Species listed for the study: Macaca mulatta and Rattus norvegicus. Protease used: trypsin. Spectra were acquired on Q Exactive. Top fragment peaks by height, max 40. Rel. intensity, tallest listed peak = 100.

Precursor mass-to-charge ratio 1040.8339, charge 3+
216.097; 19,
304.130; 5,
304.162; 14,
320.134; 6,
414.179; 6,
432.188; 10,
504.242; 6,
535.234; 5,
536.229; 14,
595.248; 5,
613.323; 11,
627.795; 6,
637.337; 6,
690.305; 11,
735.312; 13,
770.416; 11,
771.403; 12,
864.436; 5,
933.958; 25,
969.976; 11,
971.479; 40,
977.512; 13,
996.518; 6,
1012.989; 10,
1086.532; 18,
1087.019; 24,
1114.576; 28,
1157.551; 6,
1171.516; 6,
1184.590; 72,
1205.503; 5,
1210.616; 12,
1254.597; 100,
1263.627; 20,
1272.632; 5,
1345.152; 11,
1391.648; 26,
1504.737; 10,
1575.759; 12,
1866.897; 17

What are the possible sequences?
LCSQYGTPVFSAPGHALHPGEPALGEAEER
Match confidence: 0.99

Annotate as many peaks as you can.
216.097 internal SQ | 304.130 b3 | 304.162 y2 | 414.179 b4-H2O | 432.188 b4 | 504.242 y4 | 595.248 b5 | 613.323 internal PGHALH | 627.795 y12²⁺ | 690.305 y6 | 735.312 b7-H2O | 933.958 b18²⁺ | 971.479 y9 | 1012.989 y20²⁺ | 1086.532 y21²⁺ | 1157.551 y11 | 1184.590 y23²⁺ | 1254.597 b12 | 1263.627 y25²⁺ | 1345.152 y26²⁺ | 1391.648 y13 | 1504.737 y14 | 1575.759 y15 | 1866.897 b18

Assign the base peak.
It is b12 at m/z 1254.597: the first 12 residues (LCSQYGTPVFSA), charge 1+.

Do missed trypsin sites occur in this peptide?
No site was missed.

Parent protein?
Microtubule associated protein 1A (MAP1A, F6VXP6, Macaca mulatta), residues 1140 to 1169 (shared; other genes: 1).